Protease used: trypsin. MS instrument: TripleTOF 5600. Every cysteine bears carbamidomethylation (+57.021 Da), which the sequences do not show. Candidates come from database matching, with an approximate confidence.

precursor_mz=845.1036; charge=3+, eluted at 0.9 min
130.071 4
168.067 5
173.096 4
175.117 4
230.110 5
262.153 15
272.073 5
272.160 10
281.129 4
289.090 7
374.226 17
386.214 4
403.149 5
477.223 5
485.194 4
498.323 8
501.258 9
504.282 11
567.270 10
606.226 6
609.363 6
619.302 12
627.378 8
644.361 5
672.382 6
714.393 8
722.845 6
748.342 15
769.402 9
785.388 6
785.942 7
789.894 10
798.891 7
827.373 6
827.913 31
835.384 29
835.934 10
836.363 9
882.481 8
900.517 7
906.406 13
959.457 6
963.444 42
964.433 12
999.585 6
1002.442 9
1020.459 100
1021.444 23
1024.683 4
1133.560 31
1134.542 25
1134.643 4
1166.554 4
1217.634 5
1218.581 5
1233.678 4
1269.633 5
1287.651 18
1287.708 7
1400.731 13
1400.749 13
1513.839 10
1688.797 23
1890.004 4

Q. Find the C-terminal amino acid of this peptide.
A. Arginine [R].

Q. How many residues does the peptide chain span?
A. The peptide has 25 residues.

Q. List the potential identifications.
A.
#1 TAVLLESSVVCGAILGGASEDEISR (90%)

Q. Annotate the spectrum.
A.
- y1, 175.117
- y2, 262.153
- b3, 272.160
- int. ASED, 403.149
- b5, 498.323
- y4, 504.282
- y11^2, 567.270
- b6-H2O, 609.363
- y5, 619.302
- b6, 627.378
- b7, 714.393
- y6, 748.342
- y7, 835.384
- b9-H2O, 882.481
- b9, 900.517
- y8, 906.406
- y9, 963.444
- b10, 999.585
- y10-H2O, 1002.442
- y10, 1020.459
- y11, 1133.560
- b13-H2O, 1269.633
- b13, 1287.651
- b14, 1400.749
- b15, 1513.839

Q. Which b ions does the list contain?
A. b3, b5, b6, b7, b9, b10, b13, b14 and b15.